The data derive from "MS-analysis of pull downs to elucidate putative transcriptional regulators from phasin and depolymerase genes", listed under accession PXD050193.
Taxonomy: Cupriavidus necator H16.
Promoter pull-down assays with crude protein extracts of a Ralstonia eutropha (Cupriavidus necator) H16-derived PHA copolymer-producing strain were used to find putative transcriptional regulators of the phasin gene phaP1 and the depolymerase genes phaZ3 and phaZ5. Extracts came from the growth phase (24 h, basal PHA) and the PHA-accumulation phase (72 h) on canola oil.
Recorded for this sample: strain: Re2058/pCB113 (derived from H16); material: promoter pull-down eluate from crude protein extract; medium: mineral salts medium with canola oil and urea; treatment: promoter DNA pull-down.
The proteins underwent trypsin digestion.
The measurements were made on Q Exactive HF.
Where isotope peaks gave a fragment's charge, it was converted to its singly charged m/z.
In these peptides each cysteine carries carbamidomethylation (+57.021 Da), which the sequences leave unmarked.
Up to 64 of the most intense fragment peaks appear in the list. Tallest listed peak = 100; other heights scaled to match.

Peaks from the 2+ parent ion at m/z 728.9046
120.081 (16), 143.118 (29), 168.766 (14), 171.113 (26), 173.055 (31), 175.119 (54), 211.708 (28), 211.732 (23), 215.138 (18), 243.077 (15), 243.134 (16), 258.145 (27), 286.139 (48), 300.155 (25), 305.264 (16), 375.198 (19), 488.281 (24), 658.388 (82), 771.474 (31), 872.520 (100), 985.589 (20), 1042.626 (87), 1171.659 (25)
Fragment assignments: int. GL-CO (143.118) | int. GL (171.113) | b2 (173.055) | y1 (175.119) | int. LT (215.138) | int. LE (243.134) | a3 (258.145) | b3 (286.139) | int. GLE (300.155) | y3 (375.198) | y4 (488.281) | y6 (658.388) | y7 (771.474) | y8 (872.520) | y10 (1042.626) | y11 (1171.659)
Best candidate: DGLEGLTIGLLAER (firm, 99%)
Elemental formula: C63H109N17O22
Calculated monoisotopic mass: 1455.7933 Da
Intensity explained: 83%
Bond coverage: 9 of 13
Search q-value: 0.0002
Order taken from the database: D1-G2, G5-L6, G9-L10, A12-E13